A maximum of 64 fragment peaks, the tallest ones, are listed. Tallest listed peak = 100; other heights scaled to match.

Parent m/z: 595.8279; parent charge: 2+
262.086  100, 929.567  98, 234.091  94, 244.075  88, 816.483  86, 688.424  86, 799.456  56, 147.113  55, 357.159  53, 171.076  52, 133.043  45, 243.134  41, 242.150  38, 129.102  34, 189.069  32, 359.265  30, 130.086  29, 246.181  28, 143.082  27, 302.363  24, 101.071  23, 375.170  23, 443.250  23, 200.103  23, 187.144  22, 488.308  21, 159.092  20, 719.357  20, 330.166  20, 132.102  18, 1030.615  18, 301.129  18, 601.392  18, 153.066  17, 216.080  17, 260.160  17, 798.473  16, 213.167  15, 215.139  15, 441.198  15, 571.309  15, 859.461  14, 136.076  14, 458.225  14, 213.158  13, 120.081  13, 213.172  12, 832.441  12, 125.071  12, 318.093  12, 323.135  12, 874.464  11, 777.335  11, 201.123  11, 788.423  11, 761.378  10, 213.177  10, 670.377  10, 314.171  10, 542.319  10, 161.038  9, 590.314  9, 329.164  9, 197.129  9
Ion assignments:
m/z 147.113: y1 +K
m/z 246.181: y2 +V
m/z 359.265: y3 +L
m/z 488.308: y4 +E
m/z 601.392: y5 +L
m/z 688.424: y6 +S
m/z 816.483: y7 +Q
m/z 929.567: y8 +I
m/z 1030.615: y9 +T
m/z 262.086: b2 +C[Carbamidomethyl]T
m/z 375.170: b3 +I
m/z 129.102: y1-H2O
m/z 130.086: y1-NH3
m/z 798.473: y7-H2O
m/z 799.456: y7-NH3
m/z 244.075: b2-H2O
m/z 357.159: b3-H2O
m/z 133.043: a1
m/z 234.091: a2
m/z 187.144: internal TI-CO
m/z 197.129: internal TI-H2O
m/z 201.123: internal SL
m/z 213.158: internal LV
m/z 215.139: internal TI
m/z 242.150: internal IQ
m/z 243.134: internal LE
m/z 330.166: internal SLE
m/z 443.250: internal SLEL
m/z 458.225: internal QSLE
m/z 101.071: imm(Q)
Possible peptides:
#1 C[Carbamidomethyl]TIQSLELVK, 99%
Modified residues: carbamidomethylation on C1
Chemical formula: C51H91N13O17S
Precursor error: +3.0 ppm
Intensity explained: 69%
Source protein: Large ribosomal subunit protein uL3 (rplC, Q5ZYP3)
Residues: 172-181
Taxon: Legionella pneumophila
Residues the ladder does not order: none

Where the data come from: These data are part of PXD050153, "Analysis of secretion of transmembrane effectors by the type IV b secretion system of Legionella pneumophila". Derived from Legionella pneumophila. Digestion of the proteins employed trypsin. Acquisition: HCD on Q Exactive.